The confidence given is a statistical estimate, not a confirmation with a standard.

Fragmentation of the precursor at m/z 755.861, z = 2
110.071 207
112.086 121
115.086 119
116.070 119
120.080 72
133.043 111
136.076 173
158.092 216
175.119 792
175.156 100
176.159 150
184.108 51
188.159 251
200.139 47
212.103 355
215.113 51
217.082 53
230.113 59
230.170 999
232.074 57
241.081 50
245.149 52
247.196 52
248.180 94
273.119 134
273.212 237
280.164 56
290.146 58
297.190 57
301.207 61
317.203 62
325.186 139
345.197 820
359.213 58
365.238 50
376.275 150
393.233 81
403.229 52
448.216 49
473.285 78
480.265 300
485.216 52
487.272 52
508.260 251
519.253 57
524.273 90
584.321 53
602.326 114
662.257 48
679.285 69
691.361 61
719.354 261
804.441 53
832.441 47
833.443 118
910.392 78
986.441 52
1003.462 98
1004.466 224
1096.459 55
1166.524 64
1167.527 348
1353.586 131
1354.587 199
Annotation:
cleaved tag: 230.17
b1: 345.20
y1: 175.12
int. AGT-H2O: 212.10
a2: 480.27
b4: 719.35
b2: 508.26
y1-NH3: 158.09
Imm-Y: 136.08
int. PNI: 325.19
y2-NH3: 273.12
Imm-R-NH3: 112.09
Imm-C(cam): 133.04
y9: 1003.46
y6: 679.29
y10: 1166.52
a1: 317.20
a4: 691.36
int. AGT: 230.11
y2: 290.15
y5: 519.25
a5: 804.44
y9-NH3: 986.44
int. PNIC(cam): 485.22
y4: 448.22
y6-NH3: 662.26
b5: 832.44
Top hit: (tmt)-DYPNIC(cam)AGTDR
Match probability: 0.99
PTMs: a TMT 6/10/11-plex tag on the N-terminus and carbamidomethylation on C6 | Formula: C60[13C]4H100N17[15N]O22S | Theoretical neutral mass: 1509.7085 Da | Explained intensity: 59% | Bonds covered: 8 of 10 | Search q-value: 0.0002 | Organism: Homo sapiens | Precursor neutral mass: 1509.707 Da | Order taken from the database: P3-N4, G8-T9

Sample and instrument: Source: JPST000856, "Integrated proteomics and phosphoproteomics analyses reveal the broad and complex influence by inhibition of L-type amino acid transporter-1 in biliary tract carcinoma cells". Sample organism: Homo sapiens. Peptides were generated by digestion with trypsin. Spectra from Q Exactive.